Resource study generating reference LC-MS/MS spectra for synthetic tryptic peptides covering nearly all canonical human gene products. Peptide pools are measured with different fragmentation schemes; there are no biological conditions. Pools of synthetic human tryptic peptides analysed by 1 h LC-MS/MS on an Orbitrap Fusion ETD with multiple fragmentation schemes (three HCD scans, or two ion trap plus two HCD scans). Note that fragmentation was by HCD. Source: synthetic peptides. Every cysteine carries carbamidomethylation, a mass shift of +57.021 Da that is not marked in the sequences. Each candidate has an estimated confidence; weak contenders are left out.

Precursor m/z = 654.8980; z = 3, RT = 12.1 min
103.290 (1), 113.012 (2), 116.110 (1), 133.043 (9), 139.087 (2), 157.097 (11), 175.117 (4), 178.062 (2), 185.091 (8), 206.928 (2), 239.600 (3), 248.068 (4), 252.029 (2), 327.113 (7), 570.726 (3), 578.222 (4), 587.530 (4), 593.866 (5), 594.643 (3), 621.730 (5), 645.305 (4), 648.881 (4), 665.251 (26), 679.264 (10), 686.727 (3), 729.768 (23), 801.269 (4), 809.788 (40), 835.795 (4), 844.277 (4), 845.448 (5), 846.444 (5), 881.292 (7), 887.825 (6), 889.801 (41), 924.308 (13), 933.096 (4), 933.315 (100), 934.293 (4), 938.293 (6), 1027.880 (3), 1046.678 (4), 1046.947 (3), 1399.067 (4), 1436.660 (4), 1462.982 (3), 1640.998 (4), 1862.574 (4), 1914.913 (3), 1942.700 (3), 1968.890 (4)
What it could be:
- PSCCESSCCRPSCCR (prob. 99%)
Mods: only the fixed ones; Elemental formula: C69H115N27O28S6; Mass error: -0.4 ppm; Bonds covered: 9 of 14
Interpreted peaks: [(133.043, "imm C(cam)"), (157.097, "a2"), (175.117, "y1"), (185.091, "b2"), (248.068, "SC internal"), (327.113, "b3-H2O"), (578.222, "y8++"), (621.730, "y9++"), (665.251, "y10++"), (679.264, "y5"), (729.768, "y11++"), (801.269, "y12-NH3++"), (809.788, "y12++"), (881.292, "y13-NH3++"), (889.801, "y13++"), (924.308, "y14-H2O++"), (933.315, "y14++")]